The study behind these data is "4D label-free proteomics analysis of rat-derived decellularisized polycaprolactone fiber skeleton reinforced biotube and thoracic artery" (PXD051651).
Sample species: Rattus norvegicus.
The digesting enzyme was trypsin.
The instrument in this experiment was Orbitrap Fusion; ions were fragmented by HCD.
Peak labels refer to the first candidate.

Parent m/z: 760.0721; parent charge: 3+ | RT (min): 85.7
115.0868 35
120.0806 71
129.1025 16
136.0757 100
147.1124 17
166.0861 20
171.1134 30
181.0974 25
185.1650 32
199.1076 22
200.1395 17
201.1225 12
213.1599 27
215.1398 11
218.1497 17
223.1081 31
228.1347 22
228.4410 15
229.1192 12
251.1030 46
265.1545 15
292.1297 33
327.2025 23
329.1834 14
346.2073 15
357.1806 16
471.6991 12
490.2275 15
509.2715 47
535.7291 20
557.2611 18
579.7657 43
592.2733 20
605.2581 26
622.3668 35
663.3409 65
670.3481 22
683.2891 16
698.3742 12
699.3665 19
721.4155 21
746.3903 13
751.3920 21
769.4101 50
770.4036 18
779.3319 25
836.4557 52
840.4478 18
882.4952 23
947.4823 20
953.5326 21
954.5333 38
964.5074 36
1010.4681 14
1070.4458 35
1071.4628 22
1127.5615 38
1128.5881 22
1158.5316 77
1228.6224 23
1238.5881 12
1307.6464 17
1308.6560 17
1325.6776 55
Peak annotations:
* 147.11 = y1 +K
* 218.15 = y2 +A
* 346.21 = y3 +Q
* 509.27 = y4 +Y
* 721.42 = y6 +VL
* 836.46 = y7 +D
* 964.51 = y8 +Q
* 1127.56 = y9 +Y
* 1228.62 = y10 +T
* 1325.68 = y11 +P
* 663.34 = y11^2+
* 213.16 = b2 +LV
* 327.20 = b3 +N
* 698.37 = b6 +LEE
* 769.41 = b7 +A
* 882.50 = b8 +L
* 953.53 = b9 +A
* 129.10 = y1-18
* 200.14 = y2-18
* 201.12 = y2-17
* 329.18 = y3-17
* 947.48 = y8-17
* 1307.65 = y11-18
* 1308.66 = y11-17
* 746.39 = y13-18^2+
* 751.39 = b7-18
* 185.17 = a2
* 171.11 = internal PT-28
* 181.10 = internal PT-18
* 199.11 = internal PT
* 228.13 = internal NL
* 292.13 = internal YQ
* 490.23 = internal PTYQ
* 605.26 = internal PTYQD
* 136.08 = immonium Y
Best match: LVNLEEALAPTYQDVLYQAK
Posterior probability: 99%
Other possibilities: none close
Theoretical neutral mass: 2277.1893 Da
Precursor mass error: +2.3 ppm
Explained intensity: 57%
Bond coverage: 15 of 19
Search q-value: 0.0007
Protein's organism: Rattus norvegicus
Neutral mass: 2277.194 Da
Peptide ends: one end was not made by the enzyme
Order not shown by the fragments: L1-V2, L4-E6, V15-L16